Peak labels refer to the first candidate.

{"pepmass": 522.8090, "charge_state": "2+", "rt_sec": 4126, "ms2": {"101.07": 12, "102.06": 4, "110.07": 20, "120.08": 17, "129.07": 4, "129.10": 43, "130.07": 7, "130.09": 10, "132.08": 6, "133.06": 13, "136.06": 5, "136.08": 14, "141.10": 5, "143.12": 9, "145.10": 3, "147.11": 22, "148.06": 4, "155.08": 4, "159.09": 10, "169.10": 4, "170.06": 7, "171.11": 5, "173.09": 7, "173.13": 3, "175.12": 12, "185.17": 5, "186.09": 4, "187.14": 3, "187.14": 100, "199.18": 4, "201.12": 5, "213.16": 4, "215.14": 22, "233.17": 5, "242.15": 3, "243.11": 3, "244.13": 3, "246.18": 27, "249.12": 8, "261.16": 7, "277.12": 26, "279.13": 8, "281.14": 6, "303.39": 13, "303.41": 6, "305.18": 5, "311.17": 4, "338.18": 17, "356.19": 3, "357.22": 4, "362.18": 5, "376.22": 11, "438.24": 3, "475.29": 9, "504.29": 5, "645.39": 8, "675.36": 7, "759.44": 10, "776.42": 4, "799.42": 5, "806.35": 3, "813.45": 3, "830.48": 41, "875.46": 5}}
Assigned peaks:
mz,ion
129.10,y1-H2O+
130.09,y1-NH3+
147.11,y1+
187.14,a2+
215.14,b2+
242.15,int(VAA)
243.11,int(ANG)
305.18,y3+
356.19,int(IANG)
376.22,y4+
475.29,y5+
645.39,y7+
759.44,y8+
813.45,y9-NH3+
830.48,y9+
Peptide: TIANGIVAASK, 99%
Mods: none
Chemical formula: C45H81N13O15
Precursor mass error: +5.7 ppm
Share of listed intensity explained: 44%
Bond coverage: 7 of 10
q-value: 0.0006
Termini: one end was not made by the enzyme
Stretches of unproven order: T1-I2, G5-I6, A9-S10

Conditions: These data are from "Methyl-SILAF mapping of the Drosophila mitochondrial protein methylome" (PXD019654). The sample originates from Drosophila melanogaster. Proteins were cut into peptides with trypsin. Fragmentation was done with HCD.